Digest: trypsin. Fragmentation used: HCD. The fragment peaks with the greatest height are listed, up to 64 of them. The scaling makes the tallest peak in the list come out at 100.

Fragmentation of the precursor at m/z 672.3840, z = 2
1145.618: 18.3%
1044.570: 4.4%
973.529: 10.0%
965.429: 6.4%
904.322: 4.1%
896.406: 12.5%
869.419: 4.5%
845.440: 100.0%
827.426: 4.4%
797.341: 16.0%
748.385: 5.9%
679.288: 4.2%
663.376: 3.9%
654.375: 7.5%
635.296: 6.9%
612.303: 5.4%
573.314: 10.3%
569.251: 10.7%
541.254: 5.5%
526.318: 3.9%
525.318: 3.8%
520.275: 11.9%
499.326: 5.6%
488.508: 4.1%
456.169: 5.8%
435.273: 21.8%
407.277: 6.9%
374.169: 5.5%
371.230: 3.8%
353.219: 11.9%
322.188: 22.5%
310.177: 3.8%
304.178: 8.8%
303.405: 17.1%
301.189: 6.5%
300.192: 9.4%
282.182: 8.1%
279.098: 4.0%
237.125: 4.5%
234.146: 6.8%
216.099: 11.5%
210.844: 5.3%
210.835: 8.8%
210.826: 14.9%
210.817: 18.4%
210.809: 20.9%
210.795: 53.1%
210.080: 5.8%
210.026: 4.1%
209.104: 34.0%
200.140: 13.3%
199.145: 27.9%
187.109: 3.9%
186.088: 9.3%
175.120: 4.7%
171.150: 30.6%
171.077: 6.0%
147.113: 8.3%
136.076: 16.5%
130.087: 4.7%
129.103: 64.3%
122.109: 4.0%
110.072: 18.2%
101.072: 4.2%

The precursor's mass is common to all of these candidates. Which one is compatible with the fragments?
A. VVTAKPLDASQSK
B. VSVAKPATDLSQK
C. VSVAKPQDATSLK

It's A: VVTAKPLDASQSK. Matches (b and y ions) = 14 for A, 2 for B and 2 for C.

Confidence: 99%
Assigned peaks: 101.072 Q immonium, 129.103 y1-H2O, 130.087 y1-NH3, 147.113 y1, 171.150 a2, 199.145 b2, 234.146 y2, 282.182 b3-H2O, 300.192 b3, 301.189 int(TAK), 353.219 b4-H2O, 371.230 b4, 374.169 int(ASQS), 499.326 b5, 520.275 y5, 573.314 y11(2+), 612.303 int(PLDASQ), 635.296 y6, 663.376 precursor-H2O(2+), 748.385 y7, 827.426 y8-H2O, 845.440 y8, 973.529 y9, 1044.570 y10, 1145.618 y11